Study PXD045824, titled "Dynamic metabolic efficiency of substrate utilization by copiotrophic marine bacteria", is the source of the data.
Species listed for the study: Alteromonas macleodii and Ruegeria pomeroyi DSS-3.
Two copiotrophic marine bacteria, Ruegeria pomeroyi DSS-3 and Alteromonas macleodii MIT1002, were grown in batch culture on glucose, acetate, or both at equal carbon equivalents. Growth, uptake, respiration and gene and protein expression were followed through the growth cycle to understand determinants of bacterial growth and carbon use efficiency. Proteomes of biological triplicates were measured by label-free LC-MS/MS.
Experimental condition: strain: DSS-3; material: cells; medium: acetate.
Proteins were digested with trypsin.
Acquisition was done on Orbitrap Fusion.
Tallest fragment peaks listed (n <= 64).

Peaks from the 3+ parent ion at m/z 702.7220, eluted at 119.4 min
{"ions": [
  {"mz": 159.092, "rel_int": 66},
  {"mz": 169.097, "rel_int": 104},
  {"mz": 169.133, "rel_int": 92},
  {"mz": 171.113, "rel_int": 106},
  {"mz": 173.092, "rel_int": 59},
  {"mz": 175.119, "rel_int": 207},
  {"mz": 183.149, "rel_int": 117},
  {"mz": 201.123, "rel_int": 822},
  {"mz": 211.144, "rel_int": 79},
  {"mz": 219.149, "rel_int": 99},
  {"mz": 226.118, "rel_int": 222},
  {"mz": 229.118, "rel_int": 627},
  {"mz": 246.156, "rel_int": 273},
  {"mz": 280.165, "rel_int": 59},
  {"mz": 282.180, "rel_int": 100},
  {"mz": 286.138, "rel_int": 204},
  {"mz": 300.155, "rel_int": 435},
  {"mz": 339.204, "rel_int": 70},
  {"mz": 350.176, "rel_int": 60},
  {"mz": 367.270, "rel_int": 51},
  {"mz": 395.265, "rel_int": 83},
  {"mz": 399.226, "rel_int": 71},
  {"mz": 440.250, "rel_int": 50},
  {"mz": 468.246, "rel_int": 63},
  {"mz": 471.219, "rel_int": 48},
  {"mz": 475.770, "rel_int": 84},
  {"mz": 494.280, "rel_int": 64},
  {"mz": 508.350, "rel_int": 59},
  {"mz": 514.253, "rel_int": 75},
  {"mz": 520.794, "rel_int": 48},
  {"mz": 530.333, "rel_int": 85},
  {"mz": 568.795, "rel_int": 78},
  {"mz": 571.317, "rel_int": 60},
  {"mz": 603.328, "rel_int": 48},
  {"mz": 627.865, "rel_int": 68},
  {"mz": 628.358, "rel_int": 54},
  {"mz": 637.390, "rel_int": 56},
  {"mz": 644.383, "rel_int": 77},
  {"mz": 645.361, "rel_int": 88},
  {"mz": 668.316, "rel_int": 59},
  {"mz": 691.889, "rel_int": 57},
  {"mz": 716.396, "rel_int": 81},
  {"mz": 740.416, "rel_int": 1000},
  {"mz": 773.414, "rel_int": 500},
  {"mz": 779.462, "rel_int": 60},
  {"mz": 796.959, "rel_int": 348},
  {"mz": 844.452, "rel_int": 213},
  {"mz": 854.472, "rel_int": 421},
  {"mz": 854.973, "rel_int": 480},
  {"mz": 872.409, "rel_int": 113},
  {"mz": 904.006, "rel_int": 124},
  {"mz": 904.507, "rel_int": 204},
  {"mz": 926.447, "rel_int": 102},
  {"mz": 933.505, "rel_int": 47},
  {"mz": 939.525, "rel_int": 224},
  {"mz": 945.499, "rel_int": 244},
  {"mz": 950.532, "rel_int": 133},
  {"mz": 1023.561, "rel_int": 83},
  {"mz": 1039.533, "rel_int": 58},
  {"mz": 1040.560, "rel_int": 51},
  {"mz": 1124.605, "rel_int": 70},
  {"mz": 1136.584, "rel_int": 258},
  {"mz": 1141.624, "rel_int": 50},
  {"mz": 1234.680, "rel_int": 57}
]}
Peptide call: DIAVDLPQITPALDRLEAR
Certainty: almost certain
Not ruled out: none
Calculated mass: 2105.1481 Da
Precursor mass error: -1.8 ppm
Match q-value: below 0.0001
Organism: Ruegeria pomeroyi
Residues whose order the peaks leave open: D1-I2, P11-D14, R15-E17
Assignments: 740.416 = y13(2+) | 201.123 = a2 | 229.118 = b2 | 854.973 = y15(2+) iso1 | 300.155 = b3 | 854.472 = y15(2+) | 796.959 = y14(2+) | 246.156 = y2 | 939.525 = y17(2+) | 226.118 = int. PQ | 175.119 = y1 | 286.138 = int. AVD | 904.507 = y16(2+) iso1 | 904.006 = y16(2+) | 183.149 = int. LP-CO | 171.113 = int. AV | 169.097 = int. PA | 282.180 = int. PAL | 1023.561 = y9-NH3 | 211.144 = int. LP | 644.383 = y5 | 514.253 = b5 | 399.226 = b4 | 1124.605 = y10-NH3 | 339.204 = int. LPQ | 627.865 = y11(2+) | 571.317 = y10(2+) | 691.889 = y12(2+) | 440.250 = int. PQIT | 1141.624 = y10 | 520.794 = y9(2+)